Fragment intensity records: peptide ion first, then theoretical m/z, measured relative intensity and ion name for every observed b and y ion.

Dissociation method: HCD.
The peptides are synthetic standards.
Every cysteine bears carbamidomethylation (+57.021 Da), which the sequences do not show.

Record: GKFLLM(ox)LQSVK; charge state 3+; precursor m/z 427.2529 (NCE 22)
147.113: 177 (y1) / 186.124: 178 (b2) / 231.140: 21 (y4++) / 246.181: 47 (y2) / 280.184: 52 (b5++) / 287.682: 98 (y5++) / 333.213: 308 (y3) / 353.701: 348 (b6++)
361.199: 267 (y6++) / 410.243: 62 (b7++) / 417.741: 302 (y7++) / 446.276: 425 (b4) / 461.272: 437 (y4) / 474.273: 58 (b8++) / 474.283: 58 (y8++) / 517.789: 27 (b9++)
547.818: 102 (y9++) / 559.360: 440 (b5) / 574.356: 999 (y5) / 611.865: 16 (y10++) / 706.396: 220 (b6) / 721.391: 473 (y6) / 819.480: 46 (b7) / 834.475: 67 (y7)
947.538: 7 (b8) / 947.559: 7 (y8) / 1034.570: 6 (b9)

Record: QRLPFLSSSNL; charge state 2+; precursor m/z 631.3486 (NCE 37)
132.102: 110 (y1) / 246.145: 273 (y2) / 285.167: 330 (b2) / 321.690: 95 (b5++) / 378.232: 130 (b6++) / 398.251: 309 (b3) / 421.748: 62 (b7++) / 642.372: 999 (b5)
755.456: 764 (b6) / 842.488: 341 (b7) / 929.520: 153 (b8) / 1016.552: 169 (b9) / 1130.595: 96 (b10)

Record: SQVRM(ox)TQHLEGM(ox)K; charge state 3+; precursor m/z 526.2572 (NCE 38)
147.113: 901 (y1) / 216.098: 999 (b2) / 297.152: 176 (y5++) / 351.170: 301 (y3) / 365.681: 214 (y6++) / 480.212: 309 (y4) / 492.738: 969 (b8++) / 549.280: 350 (b9++)
593.296: 448 (y5) / 613.801: 430 (b10++) / 642.312: 580 (b11++) / 719.350: 227 (b6) / 730.355: 240 (y6) / 847.409: 591 (b7) / 984.468: 197 (b8)

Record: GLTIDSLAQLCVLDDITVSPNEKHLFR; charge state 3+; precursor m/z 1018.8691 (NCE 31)
171.113: 308 (b2) / 175.119: 325 (y1) / 272.160: 600 (b3) / 322.187: 69 (y2) / 435.271: 68 (y3) / 500.271: 72 (b5) / 520.785: 61 (y8++) / 564.301: 140 (y9++)
572.330: 217 (y4) / 587.304: 70 (b6) / 664.359: 164 (y11++) / 700.425: 158 (y5) / 771.425: 51 (b8) / 778.415: 80 (y13++) / 829.468: 49 (y6) / 835.928: 65 (y14++)
892.471: 198 (y15++) / 942.005: 174 (y16++) / 1022.020: 494 (y17++) / 1040.564: 578 (y8) / 1078.562: 526 (y18++) / 1127.596: 999 (y9) / 1142.591: 388 (y19++) / 1178.110: 679 (y20++)
1226.664: 337 (y10) / 1234.652: 174 (y21++) / 1278.168: 289 (y22++) / 1327.712: 539 (y11) / 1335.681: 500 (y23++) / 1440.796: 183 (y12) / 1555.823: 173 (y13) / 1670.850: 62 (y14)
1783.934: 60 (y15)

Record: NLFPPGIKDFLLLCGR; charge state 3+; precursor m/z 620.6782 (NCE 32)
175.119: 18 (y1) / 228.134: 241 (b2) / 232.140: 20 (y2) / 253.131: 10 (y4++) / 309.673: 5 (y5++) / 366.215: 8 (y6++) / 375.203: 230 (b3) / 392.171: 77 (y3)
505.255: 125 (y4) / 561.310: 25 (y9++) / 618.339: 121 (y5) / 646.363: 29 (y11++) / 694.890: 311 (y12++) / 731.423: 45 (y6) / 739.414: 4 (b7) / 743.416: 999 (y13++)
816.950: 142 (y14++) / 878.492: 106 (y7) / 993.519: 78 (y8) / 1121.614: 60 (y9) / 1129.604: 7 (b10) / 1234.698: 9 (y10) / 1242.688: 6 (b11) / 1291.719: 29 (y11)
1388.772: 97 (y12)

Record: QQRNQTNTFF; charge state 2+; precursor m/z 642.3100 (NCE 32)
166.086: 621 (y1) / 257.124: 60 (b2) / 313.155: 999 (y2) / 328.167: 66 (b5++) / 378.691: 211 (b6++) / 414.202: 76 (y3) / 435.712: 254 (b7++) / 486.236: 502 (b8++)
527.268: 239 (b4) / 559.771: 92 (b9++) / 655.327: 444 (b5) / 756.375: 694 (b6) / 870.418: 956 (b7) / 971.465: 985 (b8) / 1027.496: 235 (y8) / 1118.534: 229 (b9)

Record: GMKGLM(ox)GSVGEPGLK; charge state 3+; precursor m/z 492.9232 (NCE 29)
147.113: 247 (y1) / 159.113: 52 (y3++) / 189.069: 36 (b2) / 207.639: 21 (y4++) / 260.197: 39 (y2) / 272.160: 28 (y5++) / 317.656: 85 (b6++) / 346.167: 19 (b7++)
350.205: 41 (y7++) / 374.186: 17 (b4) / 389.683: 58 (b8++) / 393.721: 24 (y8++) / 414.271: 632 (y4) / 487.270: 283 (b5) / 543.314: 54 (y5) / 600.335: 999 (y6)
634.305: 102 (b6) / 644.850: 165 (y13++) / 691.327: 90 (b7) / 699.404: 359 (y7) / 710.370: 24 (y14++) / 778.359: 124 (b8) / 786.436: 66 (y8) / 843.457: 192 (y9)

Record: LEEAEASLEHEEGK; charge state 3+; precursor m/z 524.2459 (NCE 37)
147.113: 582 (y1) / 204.134: 739 (y2) / 243.134: 999 (b2) / 333.177: 249 (y3) / 372.177: 135 (b3) / 421.206: 138 (y7++) / 462.219: 410 (y4) / 464.722: 365 (y8++)
500.241: 457 (y9++) / 564.762: 106 (y10++) / 599.278: 879 (y5) / 600.281: 312 (y11++) / 728.321: 552 (y6) / 729.323: 266 (y13++) / 730.325: 103 (b7) / 841.405: 437 (y7)
928.437: 840 (y8) / 999.474: 756 (y9) / 1128.517: 253 (y10) / 1199.554: 157 (y11)

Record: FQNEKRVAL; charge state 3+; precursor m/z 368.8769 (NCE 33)
132.102: 699 (y1) / 203.139: 394 (y2) / 276.134: 230 (b2) / 293.705: 135 (y5++) / 358.227: 171 (y6++) / 402.212: 56 (b6++) / 415.248: 391 (y7++) / 458.309: 860 (y4)
479.277: 146 (y8++) / 586.404: 999 (y5) / 715.446: 746 (y6) / 829.489: 350 (y7)

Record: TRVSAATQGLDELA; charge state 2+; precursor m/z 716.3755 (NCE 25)
203.139: 349 (y2) / 258.156: 60 (b2) / 436.733: 150 (b9++) / 444.257: 47 (b4) / 493.275: 100 (b10++) / 515.294: 152 (b5) / 550.788: 389 (b11++) / 586.331: 247 (b6)
615.310: 999 (b12++) / 671.852: 358 (b13++) / 687.378: 271 (b7) / 815.437: 361 (b8) / 846.420: 64 (y8) / 872.458: 161 (b9) / 985.543: 331 (b10) / 1100.569: 211 (b11)
1229.612: 610 (b12)

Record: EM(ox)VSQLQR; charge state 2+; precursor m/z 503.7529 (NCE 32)
175.119: 151 (y1) / 272.664: 3 (y4++) / 277.085: 179 (b2) / 303.178: 178 (y2) / 316.180: 11 (y5++) / 365.714: 12 (y6++) / 376.154: 23 (b3) / 416.262: 254 (y3)
439.232: 15 (y7++) / 463.186: 2 (b4) / 544.320: 246 (y4) / 631.352: 999 (y5) / 704.328: 2 (b6) / 730.421: 723 (y6) / 877.456: 8 (y7)

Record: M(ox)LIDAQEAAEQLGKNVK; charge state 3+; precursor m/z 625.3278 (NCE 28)
147.113: 59 (y1) / 246.181: 14 (y2) / 261.127: 223 (b2) / 360.224: 62 (y3) / 374.211: 229 (b3) / 458.267: 21 (y8++) / 489.238: 12 (b4) / 493.785: 23 (y9++)
529.304: 53 (y10++) / 545.341: 86 (y5) / 593.825: 105 (y11++) / 657.854: 96 (y12++) / 658.425: 48 (y6) / 693.373: 228 (y13++) / 750.886: 791 (y14++) / 786.483: 23 (y7)
807.428: 999 (y15++) / 817.376: 16 (b7) / 863.970: 157 (y16++) / 915.526: 96 (y8) / 986.563: 88 (y9) / 1057.600: 59 (y10) / 1186.643: 22 (y11)

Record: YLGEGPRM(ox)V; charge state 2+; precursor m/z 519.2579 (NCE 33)
118.086: 4 (y1) / 265.122: 5 (y2) / 277.155: 189 (b2) / 288.152: 10 (y5++) / 334.176: 67 (b3) / 352.673: 5 (y6++) / 381.184: 5 (y7++) / 421.223: 7 (y3)
437.726: 16 (y8++) / 463.219: 12 (b4) / 518.276: 62 (y4) / 575.297: 277 (y5) / 704.340: 70 (y6) / 761.361: 999 (y7) / 773.394: 5 (b7) / 874.445: 165 (y8)

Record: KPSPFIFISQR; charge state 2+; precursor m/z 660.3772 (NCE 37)
175.119: 389 (y1) / 226.155: 498 (b2) / 303.178: 35 (y2) / 313.187: 74 (b3) / 390.210: 143 (y3) / 503.294: 192 (y4) / 504.287: 197 (y8++) / 557.308: 30 (b5)
596.330: 23 (y10++) / 650.362: 676 (y5) / 763.446: 526 (y6) / 817.461: 45 (b7) / 910.515: 369 (y7) / 1007.567: 999 (y8) / 1094.599: 699 (y9) / 1191.652: 827 (y10)